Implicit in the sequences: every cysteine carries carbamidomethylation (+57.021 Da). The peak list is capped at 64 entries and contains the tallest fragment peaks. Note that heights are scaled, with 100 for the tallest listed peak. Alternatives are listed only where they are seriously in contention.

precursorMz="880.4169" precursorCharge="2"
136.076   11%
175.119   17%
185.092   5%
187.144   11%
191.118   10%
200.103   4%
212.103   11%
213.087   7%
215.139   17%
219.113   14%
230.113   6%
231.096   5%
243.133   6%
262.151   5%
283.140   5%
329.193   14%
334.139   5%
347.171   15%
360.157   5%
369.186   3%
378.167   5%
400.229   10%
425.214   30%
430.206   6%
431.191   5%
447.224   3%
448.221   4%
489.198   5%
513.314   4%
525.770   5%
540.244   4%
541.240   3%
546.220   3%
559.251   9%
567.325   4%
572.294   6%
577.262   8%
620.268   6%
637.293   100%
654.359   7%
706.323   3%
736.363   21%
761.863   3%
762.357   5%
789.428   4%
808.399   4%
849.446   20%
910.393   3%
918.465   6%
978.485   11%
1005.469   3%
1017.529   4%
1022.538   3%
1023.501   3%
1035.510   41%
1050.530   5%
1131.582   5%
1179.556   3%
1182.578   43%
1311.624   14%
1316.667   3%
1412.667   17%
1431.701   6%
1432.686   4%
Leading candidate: FAETEFGELVPDYSR
Confidence: very high
Not ruled out: none found
Chemical formula: C80H114N18O27
Theoretical neutral mass: 1758.8101 Da
Mass error: +5.2 ppm
Explained intensity: 68%
Order not fixed by the main ion series: F1-A2
What each peak is: 175.119 (y1 +R), 262.151 (y2 +S), 425.214 (y3 +Y), 540.244 (y4 +D), 637.293 (y5 +P), 736.363 (y6 +V), 849.446 (y7 +L), 978.485 (y8 +E), 1035.510 (y9 +G), 1182.578 (y10 +F), 1311.624 (y11 +E), 1412.667 (y12 +T), 219.113 (b2 +FA), 620.268 (y5-NH3), 762.357 (y13-H2O++), 431.191 (b4-H2O), 191.118 (a2), 185.092 (internal-PD-CO), 213.087 (internal-PD), 215.139 (internal-EL-CO), 231.096 (internal-ET), 243.133 (internal-EL), 334.139 (internal-EFG), 360.157 (internal-TEF-H2O), 378.167 (internal-TEF), 447.224 (internal-FGEL), 136.076 (imm. Y)

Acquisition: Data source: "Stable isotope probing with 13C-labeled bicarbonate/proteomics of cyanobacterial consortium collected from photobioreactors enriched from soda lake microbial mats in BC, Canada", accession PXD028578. Sample: Phormidium sp. OSCR. The sample: material: cell pellet; treatment: 13C-bicarbonate (2% 13C); setting: stirred photobioreactor, 16:8 h light:dark. Digestion: trypsin. Which instrument and fragmentation? Q Exactive and HCD.